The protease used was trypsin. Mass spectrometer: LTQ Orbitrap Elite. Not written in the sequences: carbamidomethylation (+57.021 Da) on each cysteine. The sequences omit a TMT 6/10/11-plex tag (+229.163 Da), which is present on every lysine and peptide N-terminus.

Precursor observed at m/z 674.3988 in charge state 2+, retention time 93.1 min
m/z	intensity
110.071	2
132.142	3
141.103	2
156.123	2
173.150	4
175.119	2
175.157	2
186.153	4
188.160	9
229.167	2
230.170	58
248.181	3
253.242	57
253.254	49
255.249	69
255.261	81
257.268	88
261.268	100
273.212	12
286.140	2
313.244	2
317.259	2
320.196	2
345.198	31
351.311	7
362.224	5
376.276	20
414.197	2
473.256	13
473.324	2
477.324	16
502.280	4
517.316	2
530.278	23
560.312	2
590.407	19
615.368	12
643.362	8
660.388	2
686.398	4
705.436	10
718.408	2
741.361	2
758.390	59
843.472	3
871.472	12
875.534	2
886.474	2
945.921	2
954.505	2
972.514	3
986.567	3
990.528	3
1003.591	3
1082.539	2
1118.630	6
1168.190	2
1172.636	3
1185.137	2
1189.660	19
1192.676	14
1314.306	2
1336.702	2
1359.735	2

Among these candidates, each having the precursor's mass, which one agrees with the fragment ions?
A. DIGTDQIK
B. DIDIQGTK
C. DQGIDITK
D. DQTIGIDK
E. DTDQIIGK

C, that is, DQGIDITK. Looking at matched b and y ions, we get 4 for A, 7 for B, 13 for C, 6 for D and 4 for E.

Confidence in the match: 0.99
Peak assignments: b5 at 758.39, tag ion at 230.17, b1 at 345.20, b3 at 530.28, y1 at 376.28, y3 at 590.41, y2 at 477.32, b2 at 473.26, a4 at 615.37, b6 at 871.47, y4 at 705.44, b4 at 643.36, a3 at 502.28, b7 at 972.51, y7 at 1003.59, y7-NH3 at 986.57, y6 at 875.53, int(GID) at 286.14, b5-NH3 at 741.36, b7-H2O at 954.51, int(QGID) at 414.20